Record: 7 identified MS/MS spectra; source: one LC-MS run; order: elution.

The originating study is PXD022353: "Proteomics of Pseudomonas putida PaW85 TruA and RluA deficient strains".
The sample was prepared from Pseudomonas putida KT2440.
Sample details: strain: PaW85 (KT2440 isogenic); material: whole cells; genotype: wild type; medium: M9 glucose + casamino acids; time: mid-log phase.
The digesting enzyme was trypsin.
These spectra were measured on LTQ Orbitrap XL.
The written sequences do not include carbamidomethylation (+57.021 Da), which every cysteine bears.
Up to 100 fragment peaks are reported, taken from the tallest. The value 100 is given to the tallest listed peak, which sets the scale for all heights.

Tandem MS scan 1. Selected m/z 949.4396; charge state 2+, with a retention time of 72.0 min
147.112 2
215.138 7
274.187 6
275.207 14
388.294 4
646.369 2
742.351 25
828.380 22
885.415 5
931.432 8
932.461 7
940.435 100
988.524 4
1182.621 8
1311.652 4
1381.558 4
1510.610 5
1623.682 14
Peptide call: ELGDGDEGHNEVEELKK
Match confidence: 0.99
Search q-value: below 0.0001 | Precursor neutral mass: 1896.865 Da
Annotated peaks: 940.44: prec-H2O^2, 742.35: y13^2, 828.38: y15^2, 275.21: y2, 1623.68: b15, 1182.62: y10, 215.14: a2, 1510.61: b14, 388.29: y3, 1381.56: b13, 988.52: y8, 1311.65: y11, 646.37: y5, 147.11: y1

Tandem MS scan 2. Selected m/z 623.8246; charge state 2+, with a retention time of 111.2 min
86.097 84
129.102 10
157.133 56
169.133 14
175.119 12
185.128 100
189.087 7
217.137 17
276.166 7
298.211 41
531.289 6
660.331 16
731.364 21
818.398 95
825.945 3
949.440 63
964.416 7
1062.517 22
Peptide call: ALLMSAEEVQR
Match confidence: 0.99
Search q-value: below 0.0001 | Precursor neutral mass: 1245.635 Da
Annotated peaks: 185.13: b2, 818.40: y7, 86.10: L/I immonium, 949.44: y8, 157.13: a2, 298.21: b3, 1062.52: y9, 731.36: y6, 660.33: y5, 175.12: y1, 531.29: y4

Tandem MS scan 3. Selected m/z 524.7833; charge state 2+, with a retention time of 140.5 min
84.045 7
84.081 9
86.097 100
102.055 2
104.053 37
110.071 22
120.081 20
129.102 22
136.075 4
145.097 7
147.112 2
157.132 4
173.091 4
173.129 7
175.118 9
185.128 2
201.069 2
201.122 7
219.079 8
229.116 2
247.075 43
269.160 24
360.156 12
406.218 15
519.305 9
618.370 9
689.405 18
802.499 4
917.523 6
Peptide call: MDLAVIHHL
Match confidence: 0.99
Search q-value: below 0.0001 | Precursor neutral mass: 1047.552 Da
Annotated peaks: 86.10: L/I immonium, 247.08: b2, 104.05: M immonium, 269.16: y2, 110.07: H immonium, 689.41: y6, 406.22: y3, 360.16: b3, 519.31: y4, 618.37: y5, 219.08: a2, 201.12: internal DL-CO, 917.52: y8, 802.50: y7, 157.13: internal LA-CO, 185.13: internal LA, 229.12: internal DL

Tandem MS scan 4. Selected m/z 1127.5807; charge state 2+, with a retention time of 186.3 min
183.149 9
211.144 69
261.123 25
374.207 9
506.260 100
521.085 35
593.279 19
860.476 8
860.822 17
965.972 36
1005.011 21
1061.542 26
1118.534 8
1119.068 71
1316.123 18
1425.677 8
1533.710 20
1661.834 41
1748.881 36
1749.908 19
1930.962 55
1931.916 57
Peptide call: LPLPTAQGEVREPSWSPYLN
Match confidence: 0.90
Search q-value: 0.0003 | Precursor neutral mass: 2253.147 Da
Annotated peaks: 506.26: y4, 1119.07: prec-NH3^2, 211.14: b2, 1930.96: y17, 1661.83: b15, 1748.88: b16, 965.97: y17^2, 1061.54: b19^2, 261.12: internal PY, 1005.01: b18^2, 1533.71: y13, 374.21: internal PYL, 183.15: a2

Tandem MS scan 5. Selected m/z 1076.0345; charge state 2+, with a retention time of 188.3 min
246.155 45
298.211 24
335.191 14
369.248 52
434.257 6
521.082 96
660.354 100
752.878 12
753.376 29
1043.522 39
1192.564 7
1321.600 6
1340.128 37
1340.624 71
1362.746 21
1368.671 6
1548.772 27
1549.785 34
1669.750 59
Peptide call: LLAAIGYQESMWQPEVTSK
Match confidence: 0.90
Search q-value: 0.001 | Precursor neutral mass: 2150.054 Da
Annotated peaks: 660.35: y6, 1669.75: y14, 369.25: b4, 298.21: b3, 335.19: y3, 1192.56: y10, 1321.60: y11, 434.26: y4

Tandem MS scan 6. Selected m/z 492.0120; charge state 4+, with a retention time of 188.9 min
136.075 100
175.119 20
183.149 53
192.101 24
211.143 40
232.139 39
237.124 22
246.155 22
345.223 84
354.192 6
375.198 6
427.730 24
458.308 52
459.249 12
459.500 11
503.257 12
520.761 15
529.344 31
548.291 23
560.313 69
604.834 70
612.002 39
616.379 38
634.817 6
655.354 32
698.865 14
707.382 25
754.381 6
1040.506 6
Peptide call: MPLVQKEVADFFGKEAR
Match confidence: 0.99
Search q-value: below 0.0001 | Precursor neutral mass: 1964.019 Da
Annotated peaks: 560.31: y5, 612.00: y16^3, 707.38: y6, 427.73: y7^2, 246.16: y2, 175.12: y1, 520.76: y9^2, 698.87: y12^2, 459.25: y16^4, 459.50: y16^4+i, 634.82: y11^2, 1040.51: y9, 375.20: y3, 354.19: y6^2, 754.38: y13-NH3^2

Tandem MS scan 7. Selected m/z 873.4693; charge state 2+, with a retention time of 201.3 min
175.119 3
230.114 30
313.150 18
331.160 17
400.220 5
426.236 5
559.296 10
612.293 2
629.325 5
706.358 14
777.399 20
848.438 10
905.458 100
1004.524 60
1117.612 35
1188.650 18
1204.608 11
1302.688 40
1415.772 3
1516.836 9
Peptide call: TQTINALVGAAFGAAGQR
Match confidence: 0.99
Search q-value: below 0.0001 | Precursor neutral mass: 1744.924 Da
Annotated peaks: 905.46: y10, 1004.52: y11, 1302.69: y14, 1117.61: y12, 230.11: b2, 777.40: y8, 1188.65: y13, 313.15: b3-H2O, 331.16: b3, 706.36: y7, 848.44: y9, 559.30: y6, 1516.84: y16, 426.24: b4-H2O, 629.33: b6, 400.22: internal TINA, 175.12: y1, 1415.77: y15, 612.29: b6-NH3